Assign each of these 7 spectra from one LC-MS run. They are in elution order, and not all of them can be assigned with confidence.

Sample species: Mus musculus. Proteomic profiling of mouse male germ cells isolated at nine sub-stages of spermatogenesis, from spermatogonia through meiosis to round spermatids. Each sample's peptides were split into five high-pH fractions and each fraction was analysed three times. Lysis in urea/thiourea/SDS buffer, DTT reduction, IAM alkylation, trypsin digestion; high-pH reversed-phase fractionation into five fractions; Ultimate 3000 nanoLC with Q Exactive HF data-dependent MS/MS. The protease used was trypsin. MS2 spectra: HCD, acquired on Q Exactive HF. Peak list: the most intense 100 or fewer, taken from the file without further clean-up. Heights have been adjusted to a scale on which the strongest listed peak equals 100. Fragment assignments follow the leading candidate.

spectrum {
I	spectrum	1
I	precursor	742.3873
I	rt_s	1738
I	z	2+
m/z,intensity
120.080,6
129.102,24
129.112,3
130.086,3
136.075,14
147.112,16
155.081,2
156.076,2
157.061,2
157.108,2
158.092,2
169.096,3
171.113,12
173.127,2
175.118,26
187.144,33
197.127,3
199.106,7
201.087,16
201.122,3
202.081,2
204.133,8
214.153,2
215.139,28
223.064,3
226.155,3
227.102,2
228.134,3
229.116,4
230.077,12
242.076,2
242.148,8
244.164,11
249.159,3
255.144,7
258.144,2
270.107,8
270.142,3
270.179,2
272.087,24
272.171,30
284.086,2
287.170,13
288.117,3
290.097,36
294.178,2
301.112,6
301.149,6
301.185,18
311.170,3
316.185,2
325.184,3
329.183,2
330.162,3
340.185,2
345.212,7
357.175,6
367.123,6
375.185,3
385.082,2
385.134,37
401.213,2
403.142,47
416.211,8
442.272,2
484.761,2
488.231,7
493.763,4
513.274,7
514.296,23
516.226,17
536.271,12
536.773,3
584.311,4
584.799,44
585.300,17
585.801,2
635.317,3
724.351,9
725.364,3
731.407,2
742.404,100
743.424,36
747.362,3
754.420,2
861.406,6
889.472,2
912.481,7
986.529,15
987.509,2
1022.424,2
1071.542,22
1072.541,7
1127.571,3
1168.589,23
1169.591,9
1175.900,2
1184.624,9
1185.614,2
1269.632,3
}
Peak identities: 129.11 (Imm-R), 157.11 (y1-H2O), 158.09 (y1-NH3), 175.12 (y1), 187.14 (a2), 197.13 (b2-H2O), 215.14 (b2), 316.19 (b3), 325.18 (internal-PLN), 536.27 (y9 2+), 536.77 (y9 2+ iso1), 584.80 (y10 2+), 585.30 (y10 2+ iso1), 585.80 (y10 2+ iso2), 635.32 (y11 2+), 747.36 (y6), 861.41 (y7), 1071.54 (y9), 1072.54 (y9 iso1), 1168.59 (y10), 1169.59 (y10 iso1), 1269.63 (y11)
Best match: TLTPPLNKEEADR
P(correct): 85%
Apparently also in the isolation window: NDAPTPGTSTTPGLR, 2+, precursor 742.87. Ions: 230.08 (b2), 301.11 (b3), 442.27 (y4), 731.41 (y7), 889.47 (y9), 986.53 (y10), 1184.62 (y12)

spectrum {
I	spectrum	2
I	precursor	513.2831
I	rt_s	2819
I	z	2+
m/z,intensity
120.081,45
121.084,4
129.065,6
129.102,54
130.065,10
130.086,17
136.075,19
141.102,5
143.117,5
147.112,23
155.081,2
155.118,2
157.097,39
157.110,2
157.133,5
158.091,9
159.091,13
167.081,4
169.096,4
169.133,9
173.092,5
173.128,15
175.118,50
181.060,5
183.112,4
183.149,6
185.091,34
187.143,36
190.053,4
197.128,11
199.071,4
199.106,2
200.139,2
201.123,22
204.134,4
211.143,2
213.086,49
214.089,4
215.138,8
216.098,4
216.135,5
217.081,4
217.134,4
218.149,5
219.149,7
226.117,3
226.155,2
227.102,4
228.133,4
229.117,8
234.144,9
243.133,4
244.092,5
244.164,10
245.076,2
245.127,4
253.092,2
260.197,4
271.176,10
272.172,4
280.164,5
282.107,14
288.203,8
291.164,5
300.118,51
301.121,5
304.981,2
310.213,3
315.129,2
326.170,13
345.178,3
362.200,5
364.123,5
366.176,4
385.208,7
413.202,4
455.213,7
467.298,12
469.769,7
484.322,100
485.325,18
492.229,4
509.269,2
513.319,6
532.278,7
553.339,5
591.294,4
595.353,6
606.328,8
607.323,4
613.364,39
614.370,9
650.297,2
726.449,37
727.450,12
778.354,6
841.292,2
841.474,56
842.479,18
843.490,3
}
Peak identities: no assignments
Best match: not identified

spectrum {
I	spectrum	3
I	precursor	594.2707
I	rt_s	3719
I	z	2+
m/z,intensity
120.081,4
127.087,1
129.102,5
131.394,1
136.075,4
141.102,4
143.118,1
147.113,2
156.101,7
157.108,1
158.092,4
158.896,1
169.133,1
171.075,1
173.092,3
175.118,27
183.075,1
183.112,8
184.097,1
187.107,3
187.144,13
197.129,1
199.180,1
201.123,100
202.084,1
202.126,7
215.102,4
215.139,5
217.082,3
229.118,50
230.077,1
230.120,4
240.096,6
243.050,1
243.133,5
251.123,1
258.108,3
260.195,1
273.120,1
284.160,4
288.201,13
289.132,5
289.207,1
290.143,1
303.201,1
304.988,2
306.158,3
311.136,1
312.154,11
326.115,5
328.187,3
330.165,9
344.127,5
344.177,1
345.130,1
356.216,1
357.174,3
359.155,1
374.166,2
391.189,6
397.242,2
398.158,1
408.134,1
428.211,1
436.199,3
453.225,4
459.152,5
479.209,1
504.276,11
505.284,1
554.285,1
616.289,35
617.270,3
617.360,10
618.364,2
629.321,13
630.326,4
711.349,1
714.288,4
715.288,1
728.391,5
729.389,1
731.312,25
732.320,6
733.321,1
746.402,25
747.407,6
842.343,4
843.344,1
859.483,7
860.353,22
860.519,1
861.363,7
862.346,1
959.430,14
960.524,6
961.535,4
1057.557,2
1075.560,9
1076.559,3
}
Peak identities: no assignments
Best match: unidentified
Part of the spectrum fits: IDTIEIITDR, 2+, precursor 594.82. Ions: 175.12 (y1), 229.12 (b2), 290.14 (y2), 330.17 (b3), 504.28 (y4), 617.36 (y5), 746.40 (y6), 859.48 (y7), 1075.56 (y9)

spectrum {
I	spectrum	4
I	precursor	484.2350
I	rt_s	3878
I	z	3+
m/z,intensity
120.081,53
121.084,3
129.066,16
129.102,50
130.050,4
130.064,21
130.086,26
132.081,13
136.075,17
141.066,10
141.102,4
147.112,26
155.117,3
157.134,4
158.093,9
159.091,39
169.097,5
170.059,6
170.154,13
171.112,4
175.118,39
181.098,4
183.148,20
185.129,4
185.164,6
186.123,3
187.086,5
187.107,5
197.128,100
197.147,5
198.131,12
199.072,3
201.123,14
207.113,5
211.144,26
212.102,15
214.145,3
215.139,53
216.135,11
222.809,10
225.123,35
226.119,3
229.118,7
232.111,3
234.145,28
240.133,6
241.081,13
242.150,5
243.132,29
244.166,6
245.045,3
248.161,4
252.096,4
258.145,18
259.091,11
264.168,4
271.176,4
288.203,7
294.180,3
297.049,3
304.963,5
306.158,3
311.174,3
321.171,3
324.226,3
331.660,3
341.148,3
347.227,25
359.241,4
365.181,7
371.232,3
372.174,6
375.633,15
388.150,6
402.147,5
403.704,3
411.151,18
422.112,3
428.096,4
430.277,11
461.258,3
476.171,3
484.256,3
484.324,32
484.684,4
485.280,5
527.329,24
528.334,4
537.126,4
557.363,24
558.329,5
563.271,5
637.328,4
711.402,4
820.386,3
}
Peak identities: no assignments
Best match: not identified

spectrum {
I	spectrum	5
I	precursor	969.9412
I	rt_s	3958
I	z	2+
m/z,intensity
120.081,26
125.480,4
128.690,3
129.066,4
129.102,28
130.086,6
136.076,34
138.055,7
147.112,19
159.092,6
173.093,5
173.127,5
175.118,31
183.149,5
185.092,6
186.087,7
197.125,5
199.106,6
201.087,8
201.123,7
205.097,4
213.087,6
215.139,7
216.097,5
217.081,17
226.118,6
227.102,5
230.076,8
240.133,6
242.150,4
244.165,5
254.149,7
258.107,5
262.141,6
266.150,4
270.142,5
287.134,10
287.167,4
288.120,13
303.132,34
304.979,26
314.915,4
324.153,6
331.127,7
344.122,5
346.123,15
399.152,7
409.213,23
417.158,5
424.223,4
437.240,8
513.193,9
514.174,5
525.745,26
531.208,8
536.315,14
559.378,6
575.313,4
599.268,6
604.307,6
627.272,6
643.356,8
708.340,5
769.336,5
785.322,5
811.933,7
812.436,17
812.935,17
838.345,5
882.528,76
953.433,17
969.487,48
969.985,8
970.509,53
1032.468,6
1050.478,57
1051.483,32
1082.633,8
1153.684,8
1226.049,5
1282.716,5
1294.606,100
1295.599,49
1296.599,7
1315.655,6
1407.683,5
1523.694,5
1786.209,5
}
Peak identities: no assignments
Best match: no reliable match

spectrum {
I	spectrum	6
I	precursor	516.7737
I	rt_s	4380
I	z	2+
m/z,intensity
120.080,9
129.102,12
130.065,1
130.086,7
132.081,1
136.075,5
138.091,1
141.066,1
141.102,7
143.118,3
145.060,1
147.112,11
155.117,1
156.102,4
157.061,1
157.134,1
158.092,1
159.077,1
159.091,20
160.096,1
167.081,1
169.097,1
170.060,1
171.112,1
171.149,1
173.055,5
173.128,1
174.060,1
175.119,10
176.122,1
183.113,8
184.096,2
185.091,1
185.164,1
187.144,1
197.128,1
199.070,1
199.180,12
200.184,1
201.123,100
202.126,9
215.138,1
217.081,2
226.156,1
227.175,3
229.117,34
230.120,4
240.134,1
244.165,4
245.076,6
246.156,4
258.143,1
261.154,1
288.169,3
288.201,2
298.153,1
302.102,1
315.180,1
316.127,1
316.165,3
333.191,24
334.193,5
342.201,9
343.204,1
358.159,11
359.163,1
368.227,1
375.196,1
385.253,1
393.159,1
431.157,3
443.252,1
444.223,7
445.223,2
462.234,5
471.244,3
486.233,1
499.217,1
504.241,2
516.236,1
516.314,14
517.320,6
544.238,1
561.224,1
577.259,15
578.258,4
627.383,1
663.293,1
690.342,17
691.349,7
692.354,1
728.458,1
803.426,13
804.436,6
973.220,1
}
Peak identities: no assignments
Best match: unassigned

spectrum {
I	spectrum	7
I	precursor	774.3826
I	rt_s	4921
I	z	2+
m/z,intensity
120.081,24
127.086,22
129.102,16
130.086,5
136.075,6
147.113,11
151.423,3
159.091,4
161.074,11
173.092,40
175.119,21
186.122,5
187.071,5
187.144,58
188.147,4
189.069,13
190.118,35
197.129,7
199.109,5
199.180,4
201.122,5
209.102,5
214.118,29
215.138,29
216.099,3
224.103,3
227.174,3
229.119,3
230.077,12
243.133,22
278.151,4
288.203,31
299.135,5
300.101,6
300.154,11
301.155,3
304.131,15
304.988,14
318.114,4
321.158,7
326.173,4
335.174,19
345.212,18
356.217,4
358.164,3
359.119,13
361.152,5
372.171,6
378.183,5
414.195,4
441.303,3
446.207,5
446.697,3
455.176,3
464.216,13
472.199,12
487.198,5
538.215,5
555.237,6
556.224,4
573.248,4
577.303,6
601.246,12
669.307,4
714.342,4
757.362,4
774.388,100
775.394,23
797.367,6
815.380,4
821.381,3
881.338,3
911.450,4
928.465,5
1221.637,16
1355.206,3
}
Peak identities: no assignments
Best match: unidentified